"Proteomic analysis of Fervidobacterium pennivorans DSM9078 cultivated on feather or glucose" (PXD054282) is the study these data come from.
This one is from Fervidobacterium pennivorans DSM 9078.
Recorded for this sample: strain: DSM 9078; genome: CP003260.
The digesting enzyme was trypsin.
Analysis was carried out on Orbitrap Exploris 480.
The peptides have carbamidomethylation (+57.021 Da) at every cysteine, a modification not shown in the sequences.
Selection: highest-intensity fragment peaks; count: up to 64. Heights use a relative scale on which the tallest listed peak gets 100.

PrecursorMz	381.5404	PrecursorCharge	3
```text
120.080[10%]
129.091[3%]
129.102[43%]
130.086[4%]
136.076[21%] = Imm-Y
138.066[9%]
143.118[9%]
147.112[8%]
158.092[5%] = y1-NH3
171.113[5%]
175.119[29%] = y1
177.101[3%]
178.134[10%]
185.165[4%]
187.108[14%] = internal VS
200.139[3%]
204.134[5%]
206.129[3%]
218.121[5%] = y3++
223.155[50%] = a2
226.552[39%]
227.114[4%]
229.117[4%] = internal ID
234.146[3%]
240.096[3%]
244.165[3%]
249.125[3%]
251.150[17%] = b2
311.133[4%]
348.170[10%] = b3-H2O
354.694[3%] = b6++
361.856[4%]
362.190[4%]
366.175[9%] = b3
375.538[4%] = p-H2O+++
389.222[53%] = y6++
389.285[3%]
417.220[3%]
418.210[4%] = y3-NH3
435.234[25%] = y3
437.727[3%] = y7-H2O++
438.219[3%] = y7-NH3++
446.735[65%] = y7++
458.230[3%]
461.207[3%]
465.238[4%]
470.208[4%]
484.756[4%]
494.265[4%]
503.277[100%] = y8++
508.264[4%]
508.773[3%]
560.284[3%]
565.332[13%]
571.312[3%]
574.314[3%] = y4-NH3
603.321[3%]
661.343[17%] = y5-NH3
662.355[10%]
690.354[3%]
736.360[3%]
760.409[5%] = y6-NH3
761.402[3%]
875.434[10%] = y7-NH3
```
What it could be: {"HIDVSRPYR": "near certain, 99%"}
Modifications: none; Calculated monoisotopic mass: 1141.5992 Da; Error: +0.1 ppm; Matched intensity: 64%; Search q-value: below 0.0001; Organism: Fervidobacterium pennivorans